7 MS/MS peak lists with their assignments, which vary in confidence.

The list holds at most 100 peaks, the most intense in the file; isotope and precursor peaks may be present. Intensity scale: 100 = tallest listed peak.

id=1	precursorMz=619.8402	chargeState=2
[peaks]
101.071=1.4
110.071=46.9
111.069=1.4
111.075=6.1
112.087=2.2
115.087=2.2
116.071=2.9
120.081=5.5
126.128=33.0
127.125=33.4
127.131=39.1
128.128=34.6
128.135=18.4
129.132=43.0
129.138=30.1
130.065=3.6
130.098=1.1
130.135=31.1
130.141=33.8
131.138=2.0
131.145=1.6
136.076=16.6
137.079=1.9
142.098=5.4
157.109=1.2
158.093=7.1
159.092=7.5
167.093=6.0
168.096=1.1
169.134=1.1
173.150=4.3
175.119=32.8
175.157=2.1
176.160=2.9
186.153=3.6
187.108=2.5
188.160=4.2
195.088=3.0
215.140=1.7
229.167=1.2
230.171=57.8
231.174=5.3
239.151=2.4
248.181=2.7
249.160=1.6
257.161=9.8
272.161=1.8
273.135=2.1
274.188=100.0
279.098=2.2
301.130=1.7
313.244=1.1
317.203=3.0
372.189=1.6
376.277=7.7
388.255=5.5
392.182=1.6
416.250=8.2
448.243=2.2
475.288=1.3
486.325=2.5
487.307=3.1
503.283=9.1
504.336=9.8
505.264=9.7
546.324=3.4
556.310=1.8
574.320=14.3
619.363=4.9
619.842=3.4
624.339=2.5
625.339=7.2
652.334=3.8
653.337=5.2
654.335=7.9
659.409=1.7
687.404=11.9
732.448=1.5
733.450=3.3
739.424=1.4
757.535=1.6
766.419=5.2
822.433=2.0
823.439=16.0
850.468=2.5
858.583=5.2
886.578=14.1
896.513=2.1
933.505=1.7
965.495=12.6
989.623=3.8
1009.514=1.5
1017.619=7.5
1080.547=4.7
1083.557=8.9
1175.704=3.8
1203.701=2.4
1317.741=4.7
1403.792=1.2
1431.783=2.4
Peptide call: [TMT6plex]-WSALYDVR
Reliability: high
Monoisotopic mass: 1237.6658 Da
Share of listed intensity explained: 70%
Peaks accounted for: 112.087 immonium R-NH3, 126.128 reporter ion, 127.125 reporter ion, 127.131 reporter ion, 128.128 reporter ion, 128.135 reporter ion, 129.132 reporter ion, 129.138 reporter ion, 130.135 reporter ion, 130.141 reporter ion, 131.138 reporter ion, 131.145 reporter ion, 136.076 immonium Y, 137.079 immonium Y M+1, 157.109 y1-H2O, 158.093 y1-NH3, 159.092 immonium W, 175.119 y1, 230.171 whole tag, 231.174 whole tag M+1, 257.161 y2-NH3, 272.161 internal SAL, 274.188 y2, 279.098 internal YD, 372.189 y3-NH3, 388.255 a1, 392.182 internal LYD, 416.250 b1, 475.288 a2, 503.283 b2, 546.324 a3, 556.310 b3-H2O, 574.320 b3, 619.842 parent²⁺, 659.409 a4, 687.404 b4, 823.439 y7, 850.468 b5, 965.495 b6

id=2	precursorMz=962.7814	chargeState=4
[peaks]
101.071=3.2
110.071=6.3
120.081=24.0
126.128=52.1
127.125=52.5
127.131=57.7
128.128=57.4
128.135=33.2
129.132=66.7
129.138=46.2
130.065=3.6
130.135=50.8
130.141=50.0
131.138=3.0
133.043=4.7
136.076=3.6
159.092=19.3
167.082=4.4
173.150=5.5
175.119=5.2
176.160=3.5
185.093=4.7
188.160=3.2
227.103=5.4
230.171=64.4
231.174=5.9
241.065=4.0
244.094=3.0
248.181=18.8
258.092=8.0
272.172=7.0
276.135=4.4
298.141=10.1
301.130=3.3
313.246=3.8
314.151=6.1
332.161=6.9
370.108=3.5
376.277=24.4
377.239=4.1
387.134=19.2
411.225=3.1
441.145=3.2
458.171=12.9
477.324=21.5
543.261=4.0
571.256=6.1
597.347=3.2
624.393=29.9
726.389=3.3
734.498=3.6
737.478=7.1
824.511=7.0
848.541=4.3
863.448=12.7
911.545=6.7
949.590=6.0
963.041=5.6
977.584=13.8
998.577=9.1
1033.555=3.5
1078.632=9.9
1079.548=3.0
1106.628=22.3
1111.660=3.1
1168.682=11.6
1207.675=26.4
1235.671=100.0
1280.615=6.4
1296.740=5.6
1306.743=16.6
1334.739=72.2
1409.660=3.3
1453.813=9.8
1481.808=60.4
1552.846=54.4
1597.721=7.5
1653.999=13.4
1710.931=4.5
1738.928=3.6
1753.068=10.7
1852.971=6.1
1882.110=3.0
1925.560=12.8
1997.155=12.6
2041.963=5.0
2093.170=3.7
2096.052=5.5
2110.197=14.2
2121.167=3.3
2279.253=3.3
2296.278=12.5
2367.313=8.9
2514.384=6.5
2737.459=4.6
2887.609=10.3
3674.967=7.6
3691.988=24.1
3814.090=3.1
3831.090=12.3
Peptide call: [TMT6plex]-FK[TMT6plex]NEEEVFAWNNEVK[TMT6plex]QGLSSSIFTK[TMT6plex]
Reliability: high
Monoisotopic mass: 3847.0968 Da
Share of listed intensity explained: 80%
Peaks accounted for: 101.071 immonium Q, 120.081 immonium F, 126.128 reporter ion, 127.125 reporter ion, 127.131 reporter ion, 128.128 reporter ion, 128.135 reporter ion, 129.132 reporter ion, 129.138 reporter ion, 130.135 reporter ion, 130.141 reporter ion, 131.138 reporter ion, 159.092 immonium W, 230.171 whole tag, 231.174 whole tag M+1, 244.094 internal NE, 301.130 internal WN, 376.277 y1, 377.239 b1, 477.324 y2, 624.393 y3, 734.498 b2, 737.478 y4, 824.511 y5, 848.541 b3, 911.545 y6, 949.590 a4, 977.584 b4, 998.577 y7, 1078.632 a5, 1106.628 b5, 1111.660 y8, 1168.682 y9, 1207.675 a6, 1235.671 b6, 1296.740 y10, 1306.743 a7, 1334.739 b7, 1453.813 a8, 1481.808 b8, 1552.846 b9, 1653.999 y11, 1710.931 a10, 1738.928 b10, 1753.068 y12, 1852.971 b11, 1882.110 y13, 2093.170 y15-NH3, 2096.052 b13, 2110.197 y15, 2279.253 y16-NH3, 2296.278 y16, 2367.313 y17, 2514.384 y18, 2737.459 b17

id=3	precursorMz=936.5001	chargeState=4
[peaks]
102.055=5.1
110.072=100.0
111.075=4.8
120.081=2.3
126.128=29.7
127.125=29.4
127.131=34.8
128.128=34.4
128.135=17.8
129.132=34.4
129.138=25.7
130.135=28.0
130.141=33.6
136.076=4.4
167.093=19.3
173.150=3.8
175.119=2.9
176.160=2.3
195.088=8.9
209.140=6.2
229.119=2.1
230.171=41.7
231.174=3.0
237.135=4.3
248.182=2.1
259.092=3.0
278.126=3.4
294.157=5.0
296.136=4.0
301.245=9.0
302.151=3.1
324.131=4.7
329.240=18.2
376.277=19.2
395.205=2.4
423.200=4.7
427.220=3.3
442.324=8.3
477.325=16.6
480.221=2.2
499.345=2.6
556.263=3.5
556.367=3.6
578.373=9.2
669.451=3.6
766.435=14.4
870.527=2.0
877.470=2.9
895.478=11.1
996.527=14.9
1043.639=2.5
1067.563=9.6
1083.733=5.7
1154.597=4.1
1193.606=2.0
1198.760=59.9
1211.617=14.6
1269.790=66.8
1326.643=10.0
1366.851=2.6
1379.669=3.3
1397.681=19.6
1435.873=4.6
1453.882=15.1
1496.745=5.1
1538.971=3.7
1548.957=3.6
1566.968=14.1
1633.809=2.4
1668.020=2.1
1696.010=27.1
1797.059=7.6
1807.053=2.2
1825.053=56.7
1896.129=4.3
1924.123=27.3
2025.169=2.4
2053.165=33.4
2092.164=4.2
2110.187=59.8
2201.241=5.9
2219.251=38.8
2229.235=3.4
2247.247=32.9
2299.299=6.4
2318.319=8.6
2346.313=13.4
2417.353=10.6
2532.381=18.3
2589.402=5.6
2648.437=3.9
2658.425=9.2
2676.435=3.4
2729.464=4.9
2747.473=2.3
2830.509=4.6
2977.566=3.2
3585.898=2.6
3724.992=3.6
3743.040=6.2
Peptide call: [TMT6plex]-VLGGLGK[TMT6plex]DAPSLEEVEGHVADGSATEMGTTK[TMT6plex]
Reliability: high
Monoisotopic mass: 3741.9704 Da
Share of listed intensity explained: 95%
Peaks accounted for: 102.055 immonium E, 110.072 immonium H, 111.075 immonium H M+1, 126.128 reporter ion, 127.125 reporter ion, 127.131 reporter ion, 128.128 reporter ion, 128.135 reporter ion, 129.132 reporter ion, 129.138 reporter ion, 130.135 reporter ion, 130.141 reporter ion, 167.093 internal GH-CO, 195.088 internal GH, 209.140 internal HV-CO, 229.119 internal EV, 230.171 whole tag, 231.174 whole tag M+1, 237.135 internal HV, 259.092 internal EE, 294.157 internal GHV, 301.245 a1, 324.131 internal EGH, 329.240 b1, 376.277 y1, 423.200 internal VEGH, 427.220 internal PSLE, 442.324 b2, 477.325 y2, 499.345 b3, 556.263 internal PSLEE, 556.367 b4, 578.373 y3, 669.451 b5, 766.435 y5, 877.470 y6-H2O, 895.478 y6, 996.527 y7, 1067.563 y8, 1083.733 b7, 1154.597 y9, 1193.606 y10-H2O, 1198.760 b8, 1211.617 y10, 1269.790 b9, 1326.643 y11, 1366.851 b10, 1379.669 y12-H2O, 1397.681 y12, 1435.873 b11-H2O, 1453.882 b11, 1496.745 y13, 1538.971 a12, 1548.957 b12-H2O, 1566.968 b12, 1633.809 y14, 1668.020 a13, 1696.010 b13, 1797.059 a14, 1807.053 b14-H2O, 1825.053 b14, 1896.129 a15, 1924.123 b15, 2025.169 a16, 2053.165 b16, 2092.164 b17-H2O, 2110.187 b17, 2219.251 a18, 2229.235 b18-H2O, 2247.247 b18, 2318.319 a19, 2346.313 b19, 2417.353 b20, 2532.381 b21, 2589.402 b22, 2648.437 a23, 2658.425 b23-H2O, 2676.435 b23, 2729.464 b24-H2O, 2747.473 b24, 2830.509 b25-H2O, 2977.566 b26

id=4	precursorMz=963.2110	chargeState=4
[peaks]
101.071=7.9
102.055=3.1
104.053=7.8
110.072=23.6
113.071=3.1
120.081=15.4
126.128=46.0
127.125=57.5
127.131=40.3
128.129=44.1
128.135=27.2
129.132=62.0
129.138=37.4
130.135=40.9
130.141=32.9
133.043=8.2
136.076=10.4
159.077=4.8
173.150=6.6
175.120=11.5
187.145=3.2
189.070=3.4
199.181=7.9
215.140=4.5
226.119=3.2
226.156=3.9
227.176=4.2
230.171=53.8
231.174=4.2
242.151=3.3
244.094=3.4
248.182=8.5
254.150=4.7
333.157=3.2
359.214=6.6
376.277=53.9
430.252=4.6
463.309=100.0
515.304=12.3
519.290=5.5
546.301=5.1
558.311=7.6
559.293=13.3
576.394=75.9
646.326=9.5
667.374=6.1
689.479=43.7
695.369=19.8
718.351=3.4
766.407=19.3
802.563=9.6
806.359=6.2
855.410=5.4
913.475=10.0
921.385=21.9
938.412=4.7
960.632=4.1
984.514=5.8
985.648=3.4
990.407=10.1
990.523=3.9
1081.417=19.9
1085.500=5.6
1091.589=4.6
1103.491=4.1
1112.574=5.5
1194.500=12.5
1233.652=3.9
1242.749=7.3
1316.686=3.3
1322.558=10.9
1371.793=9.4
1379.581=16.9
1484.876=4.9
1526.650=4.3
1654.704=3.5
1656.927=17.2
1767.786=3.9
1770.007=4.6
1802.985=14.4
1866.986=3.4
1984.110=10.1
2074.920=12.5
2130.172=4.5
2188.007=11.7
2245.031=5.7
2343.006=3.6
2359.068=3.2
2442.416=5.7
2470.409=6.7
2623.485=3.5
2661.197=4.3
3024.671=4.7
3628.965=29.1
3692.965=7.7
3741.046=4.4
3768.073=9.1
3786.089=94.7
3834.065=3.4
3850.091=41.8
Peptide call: [TMT6plex]-EAESC[Carbamidomethyl]DC[Carbamidomethyl]LQGFQLTHS[Phospho]LGGGTGSGMGTLLISK[TMT6plex]
Reliability: low
Runners-up: [TMT6plex]-EAESC[Carbamidomethyl]DC[Carbamidomethyl]LQGFQLT[Phospho]HSLGGGTGSGMGTLLISK[TMT6plex] [very low]
Positional isomers that this scan does not fully resolve.
Peaks accounted for, taking the likeliest candidate: 101.071 immonium Q, 102.055 immonium E, 104.053 immonium M, 110.072 immonium H, 120.081 immonium F, 126.128 reporter ion, 127.125 reporter ion, 127.131 reporter ion, 128.129 reporter ion, 128.135 reporter ion, 129.132 reporter ion, 129.138 reporter ion, 130.135 reporter ion, 130.141 reporter ion, 133.043 immonium C(cam), 159.077 internal GT, 187.145 internal LT-CO, 189.070 internal GM, 199.181 internal LL-CO, 215.140 internal LT, 227.176 internal LL, 230.171 whole tag, 231.174 whole tag M+1, 242.151 internal LQ, 333.157 internal QGF, 359.214 b1, 376.277 y1, 430.252 b2, 463.309 y2, 559.293 b3, 576.394 y3, 646.326 b4, 689.479 y4, 802.563 y5, 806.359 b5, 921.385 b6, 960.632 y7, 1081.417 b7, 1194.500 b8, 1322.558 b9, 1379.581 b10, 1526.650 b11, 1654.704 b12, 1767.786 b13, 2074.920 b16-H3PO4, 2188.007 b17-H3PO4, 2245.031 b18-H3PO4, 2343.006 b18, 2359.068 b20-H3PO4, 2661.197 b24-H3PO4

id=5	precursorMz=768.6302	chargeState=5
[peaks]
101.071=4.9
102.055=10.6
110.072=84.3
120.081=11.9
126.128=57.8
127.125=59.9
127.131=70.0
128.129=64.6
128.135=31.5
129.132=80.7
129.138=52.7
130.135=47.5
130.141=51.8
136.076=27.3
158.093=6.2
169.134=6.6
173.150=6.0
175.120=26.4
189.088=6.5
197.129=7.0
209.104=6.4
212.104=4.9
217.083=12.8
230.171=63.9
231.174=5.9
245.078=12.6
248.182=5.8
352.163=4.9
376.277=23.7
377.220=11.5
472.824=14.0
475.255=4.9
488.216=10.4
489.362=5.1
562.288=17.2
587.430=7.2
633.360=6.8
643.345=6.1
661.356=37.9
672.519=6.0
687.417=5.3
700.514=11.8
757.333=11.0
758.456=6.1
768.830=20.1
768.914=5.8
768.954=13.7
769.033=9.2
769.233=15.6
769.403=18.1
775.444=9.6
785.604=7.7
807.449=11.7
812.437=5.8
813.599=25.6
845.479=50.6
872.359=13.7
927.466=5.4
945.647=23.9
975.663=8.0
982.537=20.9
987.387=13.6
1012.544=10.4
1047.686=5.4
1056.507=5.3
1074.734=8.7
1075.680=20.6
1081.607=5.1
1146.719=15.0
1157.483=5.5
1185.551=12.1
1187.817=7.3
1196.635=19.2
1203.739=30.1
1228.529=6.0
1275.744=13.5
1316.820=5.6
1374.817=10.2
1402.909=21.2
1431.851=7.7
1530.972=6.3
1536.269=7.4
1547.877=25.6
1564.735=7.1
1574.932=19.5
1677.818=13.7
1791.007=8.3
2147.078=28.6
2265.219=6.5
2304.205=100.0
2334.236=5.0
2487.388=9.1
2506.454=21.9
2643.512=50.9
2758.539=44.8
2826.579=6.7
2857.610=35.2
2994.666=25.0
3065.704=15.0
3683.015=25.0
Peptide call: [TMT6plex]-NMSVIAHVDHGK[TMT6plex]STLTDSLVC[Carbamidomethyl]K[TMT6plex]AGIIASAR
Reliability: high
Monoisotopic mass: 3838.1166 Da
Share of listed intensity explained: 58%
Peaks accounted for: 110.072 immonium H, 126.128 reporter ion, 127.125 reporter ion, 127.131 reporter ion, 128.129 reporter ion, 128.135 reporter ion, 129.132 reporter ion, 129.138 reporter ion, 130.135 reporter ion, 130.141 reporter ion, 158.093 y1-NH3, 175.120 y1, 230.171 whole tag, 231.174 whole tag M+1, 352.163 internal HVD, 475.255 b2, 562.288 b3, 633.360 a4, 643.345 b4-H2O, 661.356 b4, 687.417 y7, 758.456 y8, 845.479 b6, 982.537 b7, 1081.607 b8, 1196.635 b9, 1275.744 y10, 1374.817 y11, 1574.932 y13, 1791.007 y15, 2265.219 b17, 2334.236 b18-H2O, 2506.454 y20, 2643.512 y21, 2758.539 y22, 2857.610 y23, 2994.666 y24, 3065.704 y25

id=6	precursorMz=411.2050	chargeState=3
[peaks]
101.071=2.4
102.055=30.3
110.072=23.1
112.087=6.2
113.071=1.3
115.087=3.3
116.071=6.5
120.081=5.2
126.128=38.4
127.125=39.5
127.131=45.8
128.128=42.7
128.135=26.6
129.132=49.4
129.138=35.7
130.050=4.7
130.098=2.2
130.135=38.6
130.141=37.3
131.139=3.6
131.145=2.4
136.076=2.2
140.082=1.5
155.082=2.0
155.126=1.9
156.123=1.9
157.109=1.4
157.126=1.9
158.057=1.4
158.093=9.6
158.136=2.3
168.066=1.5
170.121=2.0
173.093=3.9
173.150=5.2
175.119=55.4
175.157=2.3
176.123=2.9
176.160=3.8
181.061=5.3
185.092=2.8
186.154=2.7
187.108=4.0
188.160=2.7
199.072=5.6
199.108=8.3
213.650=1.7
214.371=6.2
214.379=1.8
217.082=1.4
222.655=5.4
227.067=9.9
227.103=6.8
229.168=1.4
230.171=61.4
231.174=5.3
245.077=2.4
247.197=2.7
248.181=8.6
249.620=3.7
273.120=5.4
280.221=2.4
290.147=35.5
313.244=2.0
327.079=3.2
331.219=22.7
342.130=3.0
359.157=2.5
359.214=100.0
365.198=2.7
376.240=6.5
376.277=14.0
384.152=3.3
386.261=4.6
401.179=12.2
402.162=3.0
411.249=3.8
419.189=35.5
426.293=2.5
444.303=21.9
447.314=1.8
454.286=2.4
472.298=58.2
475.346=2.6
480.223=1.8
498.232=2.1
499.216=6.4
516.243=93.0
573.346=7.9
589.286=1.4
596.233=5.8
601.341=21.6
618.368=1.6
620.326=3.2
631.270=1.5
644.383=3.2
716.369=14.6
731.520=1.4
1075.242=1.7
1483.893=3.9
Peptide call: [TMT6plex]-EIEDPEDR
Reliability: high
Monoisotopic mass: 1230.5931 Da
Share of listed intensity explained: 83%
Peaks accounted for: 102.055 immonium E, 112.087 immonium R-NH3, 126.128 reporter ion, 127.125 reporter ion, 127.131 reporter ion, 128.128 reporter ion, 128.135 reporter ion, 129.132 reporter ion, 129.138 reporter ion, 130.135 reporter ion, 130.141 reporter ion, 131.139 reporter ion, 131.145 reporter ion, 157.109 y1-H2O, 158.093 y1-NH3, 175.119 y1, 176.123 y1 M+1, 199.108 internal PE-CO, 217.082 internal ED-CO, 227.067 internal ED-H2O, 227.103 internal PE, 230.171 whole tag, 231.174 whole tag M+1, 245.077 internal ED, 249.620 y4-H2O²⁺, 273.120 y2-NH3, 290.147 y2, 331.219 a1, 342.130 internal EDP, 359.214 b1, 401.179 y3-H2O, 402.162 y3-NH3, 419.189 y3, 444.303 a2, 454.286 b2-H2O, 472.298 b2, 498.232 y4-H2O, 499.216 y4-NH3, 516.243 y4, 573.346 a3, 601.341 b3, 631.270 y5, 716.369 b4

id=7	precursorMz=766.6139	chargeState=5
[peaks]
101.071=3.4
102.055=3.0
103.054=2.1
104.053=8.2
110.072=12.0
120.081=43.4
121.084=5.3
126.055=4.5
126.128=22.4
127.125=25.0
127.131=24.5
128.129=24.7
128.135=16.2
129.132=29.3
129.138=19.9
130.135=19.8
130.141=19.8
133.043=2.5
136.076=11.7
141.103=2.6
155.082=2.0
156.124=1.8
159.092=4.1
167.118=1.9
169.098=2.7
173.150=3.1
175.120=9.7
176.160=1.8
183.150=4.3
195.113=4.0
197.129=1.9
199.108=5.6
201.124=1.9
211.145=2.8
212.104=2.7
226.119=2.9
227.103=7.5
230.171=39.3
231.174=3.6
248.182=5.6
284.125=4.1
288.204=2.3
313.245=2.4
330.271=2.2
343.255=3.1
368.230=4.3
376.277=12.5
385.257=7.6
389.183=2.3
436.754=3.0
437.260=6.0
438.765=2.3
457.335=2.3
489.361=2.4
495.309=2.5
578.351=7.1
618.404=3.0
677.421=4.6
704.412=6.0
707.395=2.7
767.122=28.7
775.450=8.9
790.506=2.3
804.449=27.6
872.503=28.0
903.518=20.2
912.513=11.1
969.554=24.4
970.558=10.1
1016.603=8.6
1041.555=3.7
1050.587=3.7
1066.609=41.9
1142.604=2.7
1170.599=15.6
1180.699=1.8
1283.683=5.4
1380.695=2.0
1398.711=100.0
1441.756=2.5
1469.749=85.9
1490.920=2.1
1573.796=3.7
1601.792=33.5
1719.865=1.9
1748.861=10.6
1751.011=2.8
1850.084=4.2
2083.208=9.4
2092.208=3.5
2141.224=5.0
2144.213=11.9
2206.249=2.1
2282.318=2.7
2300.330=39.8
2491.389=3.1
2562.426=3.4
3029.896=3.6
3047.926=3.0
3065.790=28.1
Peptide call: [TMT6plex]-NRPLSDEELDAMFPEGYK[TMT6plex]VLPPPAGYVPIR
Reliability: high
Monoisotopic mass: 3828.0326 Da
Share of listed intensity explained: 73%
Peaks accounted for: 102.055 immonium E, 104.053 immonium M, 120.081 immonium F, 121.084 immonium F M+1, 126.128 reporter ion, 127.125 reporter ion, 127.131 reporter ion, 128.129 reporter ion, 128.135 reporter ion, 129.132 reporter ion, 129.138 reporter ion, 130.135 reporter ion, 130.141 reporter ion, 136.076 immonium Y, 141.103 internal PA-CO, 167.118 internal PP-CO, 169.098 internal PA, 175.120 y1, 183.150 internal PL-CO, 195.113 internal PP, 197.129 internal VP, 199.108 internal PE-CO, 201.124 internal LS, 211.145 internal PL, 226.119 internal PAG, 227.103 internal PE, 230.171 whole tag, 231.174 whole tag M+1, 284.125 internal PEG, 288.204 y2, 368.230 y3-NH3, 385.257 y3, 389.183 internal PAGY, 436.754 y8²⁺, 457.335 internal K[TMT6plex]V, 578.351 internal GYK[TMT6plex], 677.421 internal GYK[TMT6plex]V, 704.412 y6, 707.395 internal EGYK[TMT6plex], 775.450 y7, 804.449 internal PEGYK[TMT6plex], 872.503 y8, 903.518 internal PEGYK[TMT6plex]V, 912.513 b6, 969.554 y9, 970.558 y9 M+1, 1041.555 b7, 1066.609 y10, 1142.604 a8, 1170.599 b8, 1283.683 b9, 1380.695 b10-H2O, 1398.711 b10, 1441.756 a11, 1469.749 b11

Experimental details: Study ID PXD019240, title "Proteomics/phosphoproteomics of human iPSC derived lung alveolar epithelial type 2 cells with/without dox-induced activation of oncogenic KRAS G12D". Sampled organism(s): Homo sapiens. Enzyme: trypsin. Instrument | Q Exactive HF-X. The software merged each recognised isotope cluster into one peak at charge 1.